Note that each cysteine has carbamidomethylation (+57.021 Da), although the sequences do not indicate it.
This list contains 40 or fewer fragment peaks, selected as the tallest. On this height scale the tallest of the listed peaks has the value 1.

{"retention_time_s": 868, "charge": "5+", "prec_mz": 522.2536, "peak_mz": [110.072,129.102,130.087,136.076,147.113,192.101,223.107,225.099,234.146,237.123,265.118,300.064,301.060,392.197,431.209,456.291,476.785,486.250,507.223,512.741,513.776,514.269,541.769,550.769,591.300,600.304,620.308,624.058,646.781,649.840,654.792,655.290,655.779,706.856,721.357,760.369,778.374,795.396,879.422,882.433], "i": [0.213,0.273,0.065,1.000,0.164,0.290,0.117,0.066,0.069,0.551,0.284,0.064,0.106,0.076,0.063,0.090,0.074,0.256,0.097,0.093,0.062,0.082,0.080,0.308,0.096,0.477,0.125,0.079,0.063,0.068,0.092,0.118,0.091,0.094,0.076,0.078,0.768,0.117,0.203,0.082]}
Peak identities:
147.113 → y1 +K
234.146 → y2 +S
486.250 → y8++
550.769 → y9++ +E
600.304 → y10++ +V
649.840 → y11++ +V
706.856 → y12++ +N
514.269 → y13+++ +Q
654.792 → b11++
129.102 → y1-H2O
130.087 → y1-NH3
541.769 → y9-H2O++
591.300 → y10-H2O++
225.099 → b4-H2O++
110.072 → Imm-H
136.076 → Imm-Y
655.290 → b11++ isotope
Possible peptides:
#1 NSHQNKGHYQNVVEVREEHSSK as its M+1 isotope: outside chance
#2 N(deam)SHQNKGHYQNVVEVREEHSSK: outside chance
#3 NSHQN(deam)KGHYQNVVEVREEHSSK: outside chance
#4 NSHQ(deam)NKGHYQNVVEVREEHSSK: outside chance

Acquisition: Organism of origin: Homo sapiens. Experimental condition: material: ejaculated spermatozoa. enzyme=trypsin. Fragmentation was carried out by HCD.